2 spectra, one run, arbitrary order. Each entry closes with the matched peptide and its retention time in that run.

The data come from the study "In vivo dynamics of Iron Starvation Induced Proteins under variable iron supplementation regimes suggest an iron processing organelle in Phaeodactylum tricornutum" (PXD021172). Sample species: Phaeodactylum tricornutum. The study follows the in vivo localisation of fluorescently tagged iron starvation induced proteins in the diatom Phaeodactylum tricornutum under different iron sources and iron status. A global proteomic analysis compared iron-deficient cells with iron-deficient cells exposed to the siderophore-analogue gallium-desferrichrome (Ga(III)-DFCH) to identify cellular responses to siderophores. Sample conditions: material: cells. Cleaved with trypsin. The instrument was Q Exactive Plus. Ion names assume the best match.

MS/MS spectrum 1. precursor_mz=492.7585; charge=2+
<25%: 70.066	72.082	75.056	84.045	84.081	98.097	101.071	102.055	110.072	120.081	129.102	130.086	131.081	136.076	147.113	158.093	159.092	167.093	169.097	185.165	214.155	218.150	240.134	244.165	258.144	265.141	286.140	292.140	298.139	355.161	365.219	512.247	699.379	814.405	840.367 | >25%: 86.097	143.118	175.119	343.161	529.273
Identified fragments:
  175.119 y1
  529.273 y5
  265.141 y5 2+
  699.379 y7
  814.405 y8
  286.140 b2
  343.161 b3
  158.093 y1-NH3
  512.247 y5-NH3
  143.118 a1
  258.144 a2
  169.097 int(PA)
  240.134 int(PAA)
  355.161 int(PAAD)
  70.066 immonium P
  86.097 immonium L/I
First choice: [+57.0215]-LDGIPAADR
Estimated probability: 0.85
Eluted at 29.0 min

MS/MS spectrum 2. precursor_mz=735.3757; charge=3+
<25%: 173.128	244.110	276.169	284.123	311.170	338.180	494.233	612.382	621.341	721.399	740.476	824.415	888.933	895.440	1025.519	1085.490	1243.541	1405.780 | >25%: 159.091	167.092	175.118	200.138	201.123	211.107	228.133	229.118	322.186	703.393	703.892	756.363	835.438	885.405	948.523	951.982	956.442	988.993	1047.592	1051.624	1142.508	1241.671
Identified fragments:
  175.118 y1
  721.399 y6
  835.438 y7
  948.523 y8
  1047.592 y9
  1241.671 y10
  621.341 y10 2+
  824.415 y13 2+
  888.933 y14 2+
  988.993 y16 2+
  228.133 b2
  703.393 y6-H2O
  211.107 b2-NH3
  311.170 b3-H2O
  200.138 a2
  173.128 int(TV-CO)
  201.123 int(TV)
  229.118 int(VE)
First choice: VQTVENYEH[+57.0215]VLNTFAQVR
Estimated probability: 0.90
Eluted at 57.7 min